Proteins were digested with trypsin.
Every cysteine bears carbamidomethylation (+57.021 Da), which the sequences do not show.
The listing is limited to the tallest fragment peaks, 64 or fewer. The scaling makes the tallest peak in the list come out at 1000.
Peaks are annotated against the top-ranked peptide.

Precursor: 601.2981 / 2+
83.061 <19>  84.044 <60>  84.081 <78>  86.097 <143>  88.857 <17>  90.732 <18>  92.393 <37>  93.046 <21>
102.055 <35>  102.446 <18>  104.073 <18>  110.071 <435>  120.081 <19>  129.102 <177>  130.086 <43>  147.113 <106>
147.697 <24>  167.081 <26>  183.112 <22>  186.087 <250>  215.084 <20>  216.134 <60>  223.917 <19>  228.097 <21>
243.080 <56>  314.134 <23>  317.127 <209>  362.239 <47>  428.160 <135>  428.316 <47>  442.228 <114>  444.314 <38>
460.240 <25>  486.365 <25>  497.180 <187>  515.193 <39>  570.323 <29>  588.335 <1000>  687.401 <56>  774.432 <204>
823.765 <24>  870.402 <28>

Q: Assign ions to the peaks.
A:
- 147.113: y1
- 362.239: y3
- 588.335: y5
- 687.401: y6
- 774.432: y7
- 243.080: b2
- 428.160: b4
- 515.193: b5
- 129.102: y1-H2O
- 130.086: y1-NH3
- 570.323: y5-H2O
- 497.180: b5-H2O
- 84.044: a1
- 215.084: a2
- 186.087: internal-GQ
- 216.134: internal-SK
- 314.134: internal-PES
- 317.127: internal-MGQ
- 442.228: internal-PESK
- 84.081: Imm-K-NH3
- 102.055: Imm-E

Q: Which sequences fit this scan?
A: [Gln->pyro-Glu]-QMGQSVPESKK
Match confidence: 99%

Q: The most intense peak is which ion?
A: m/z 588.335 is assigned as y5, that is, the last 5 residues (PESKK), charge 1+.

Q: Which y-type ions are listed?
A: y1, y3, y5, y6 and y7.

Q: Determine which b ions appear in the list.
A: b2, b4 and b5.

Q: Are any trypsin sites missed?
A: The sequence shows 1: after K10.